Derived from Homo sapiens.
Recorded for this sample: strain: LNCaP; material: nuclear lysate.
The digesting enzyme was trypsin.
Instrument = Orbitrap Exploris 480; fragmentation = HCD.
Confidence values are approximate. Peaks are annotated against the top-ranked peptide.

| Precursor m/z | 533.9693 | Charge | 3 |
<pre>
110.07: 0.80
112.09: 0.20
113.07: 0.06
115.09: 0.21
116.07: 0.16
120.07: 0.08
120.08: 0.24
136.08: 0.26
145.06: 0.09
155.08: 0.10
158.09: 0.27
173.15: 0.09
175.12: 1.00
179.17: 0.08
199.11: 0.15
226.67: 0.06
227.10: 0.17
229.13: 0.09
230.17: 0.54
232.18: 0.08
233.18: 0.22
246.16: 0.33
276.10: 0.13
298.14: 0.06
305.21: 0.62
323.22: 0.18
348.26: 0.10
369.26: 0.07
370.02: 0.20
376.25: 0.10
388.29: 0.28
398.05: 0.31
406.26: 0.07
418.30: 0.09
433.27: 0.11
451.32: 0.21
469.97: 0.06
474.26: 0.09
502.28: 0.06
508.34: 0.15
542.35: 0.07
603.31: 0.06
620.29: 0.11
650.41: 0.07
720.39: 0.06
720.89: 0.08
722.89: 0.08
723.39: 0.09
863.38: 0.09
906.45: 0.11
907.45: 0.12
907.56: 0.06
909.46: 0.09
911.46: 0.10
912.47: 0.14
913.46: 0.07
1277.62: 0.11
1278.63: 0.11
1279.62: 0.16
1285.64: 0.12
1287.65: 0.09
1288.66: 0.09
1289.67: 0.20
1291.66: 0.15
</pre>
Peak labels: 175.12 -> y1 +R | 246.16 -> y2 +A | 474.26 -> y4 +VE | 603.31 -> y5 +E | 863.38 -> y7 +ME | 369.26 -> b1++ +(+304.21)-K(+304.21) | 158.09 -> y1-NH3 | 229.13 -> y2-NH3 | 112.09 -> Imm-R-NH3 | 305.21 -> whole tag
Match: (+304.21)-K(+304.21)MEEVEAR (99%)
Mods: a TMTpro tag on the N-terminus and a TMTpro tag on K1
Formula: C56[13C]14H120N14[15N]4O21S
Mass error: -5.4 ppm
Share of listed intensity explained: 27%
Measured neutral mass: 1598.886 Da
Residues the ladder does not order: M2-E3, V5-E6